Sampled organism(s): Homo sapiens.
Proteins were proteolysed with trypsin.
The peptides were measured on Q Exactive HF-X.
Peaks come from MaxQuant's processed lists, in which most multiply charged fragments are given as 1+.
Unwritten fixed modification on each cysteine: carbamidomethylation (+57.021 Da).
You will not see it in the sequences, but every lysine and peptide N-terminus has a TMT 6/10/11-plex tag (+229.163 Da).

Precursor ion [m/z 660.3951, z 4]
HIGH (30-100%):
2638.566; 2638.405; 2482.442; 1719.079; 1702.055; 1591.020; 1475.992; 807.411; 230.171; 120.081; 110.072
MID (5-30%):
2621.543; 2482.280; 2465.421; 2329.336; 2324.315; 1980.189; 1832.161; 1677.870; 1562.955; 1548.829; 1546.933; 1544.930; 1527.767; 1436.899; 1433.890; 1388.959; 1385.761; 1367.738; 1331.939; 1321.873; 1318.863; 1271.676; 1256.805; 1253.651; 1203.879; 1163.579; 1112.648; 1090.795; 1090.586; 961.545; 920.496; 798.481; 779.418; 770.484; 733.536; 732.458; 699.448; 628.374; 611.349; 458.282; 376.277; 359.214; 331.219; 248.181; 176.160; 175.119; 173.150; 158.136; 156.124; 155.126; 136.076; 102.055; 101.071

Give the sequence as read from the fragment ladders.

Precursor at m/z 660.3951 and 4+, hence neutral mass 2637.551 Da.

From the C-terminus, the y series, with water plus one proton (19.018) as its origin:
y1 376.277: +357.259 = K(+229.16)
y2 733.536: +357.259 = K(+229.16)
y3 1090.795: +357.259 = K(+229.16)
y4 1203.879: +113.084 = L/I
y5 1331.939: +128.060 = Q
y6 1388.959: +57.020 = G
y7 1475.992: +87.033 = S
y8 1591.020: +115.028 = D
y9 1719.079: +128.059 = Q
y10 1832.161: +113.082 = L/I
MH+ - last y ion: 806.40 = residues left unassigned

Starting from a proton (1.007), the b series reads from the N-terminus:
b1 359.214: +358.207 = E with the terminal +229.16
b2 458.282: +99.068 = V
b(n) 807.411: +349.129 = maybe W + Y; order not shown
b(n) 920.496: +113.085 = L/I
b(n) 1163.579: +243.083 = maybe D + Q, or E + N, or G + W; order not shown

Putting the steps together: EV<349.129>LQDSGQLKKK. This is not a full sequence. L stands for leucine or isoleucine, which have the same mass.

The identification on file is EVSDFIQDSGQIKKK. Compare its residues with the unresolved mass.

SDF weighs 349.127, for the gap of 349.129.
The peptide's calculated mass is 2637.551 Da.

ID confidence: secure
Annotated peaks:
- imm. Q, 101.071
- imm. E, 102.055
- imm. F, 120.081
- tag ion, 230.171
- a1, 331.219
- b1, 359.214
- y1, 376.277
- b2, 458.282
- y2, 733.536
- a5, 779.418
- b5, 807.411
- b6, 920.496
- y3, 1090.795
- b8, 1163.579
- y4, 1203.879
- y5, 1331.939
- y6, 1388.959
- y7, 1475.992
- y8, 1591.020
- y9-17, 1702.055
- y9, 1719.079
- y10, 1832.161
- precursor, 2638.566